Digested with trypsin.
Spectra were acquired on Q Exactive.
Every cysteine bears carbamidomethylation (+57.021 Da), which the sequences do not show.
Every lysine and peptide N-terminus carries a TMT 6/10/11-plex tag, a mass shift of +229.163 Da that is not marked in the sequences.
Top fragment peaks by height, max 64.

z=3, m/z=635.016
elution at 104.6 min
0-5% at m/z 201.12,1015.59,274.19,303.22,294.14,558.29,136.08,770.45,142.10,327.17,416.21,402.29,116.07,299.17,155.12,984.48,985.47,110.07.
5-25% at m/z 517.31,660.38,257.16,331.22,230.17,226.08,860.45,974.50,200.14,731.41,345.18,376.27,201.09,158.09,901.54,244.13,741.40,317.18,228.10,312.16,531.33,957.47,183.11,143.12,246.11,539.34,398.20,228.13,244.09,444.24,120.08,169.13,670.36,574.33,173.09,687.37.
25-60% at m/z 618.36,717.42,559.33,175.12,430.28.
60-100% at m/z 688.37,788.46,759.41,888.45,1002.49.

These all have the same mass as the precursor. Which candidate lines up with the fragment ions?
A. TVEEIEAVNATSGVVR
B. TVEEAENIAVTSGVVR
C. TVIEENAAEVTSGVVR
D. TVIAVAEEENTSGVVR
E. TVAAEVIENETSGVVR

TVEEAENIAVTSGVVR, option B. Count of matched b and y ions: 8 for A, 15 for B, 7 for C, 6 for D and 6 for E.

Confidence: high, 99%
Peak labels:
- 175.12: y1
- 274.19: y2
- 517.31: y5
- 618.36: y6
- 717.42: y7
- 788.46: y8
- 901.54: y9
- 1015.59: y10
- 331.22: b1
- 430.28: b2
- 559.33: b3
- 688.37: b4
- 759.41: b5
- 888.45: b6
- 1002.49: b7
- 158.09: y1-NH3
- 257.16: y2-NH3
- 770.45: y8-H2O
- 670.36: b4-H2O
- 741.40: b5-H2O
- 984.48: b7-H2O
- 985.47: b7-NH3
- 303.22: a1
- 402.29: a2
- 531.33: a3
- 660.38: a4
- 731.41: a5
- 860.45: a6
- 974.50: a7
- 173.09: int(EA-CO)
- 183.11: int(VT-H2O)
- 200.14: int(NI-CO)
- 201.09: int(EA)
- 201.12: int(VT)
- 226.08: int(EN-H2O)
- 228.10: int(TSG-H2O)
- 228.13: int(NI)
- 244.09: int(EN)
- 244.13: int(SGV)
- 246.11: int(TSG)
- 299.17: int(NIA)
- 345.18: int(VTSG)
- 230.17: intact tag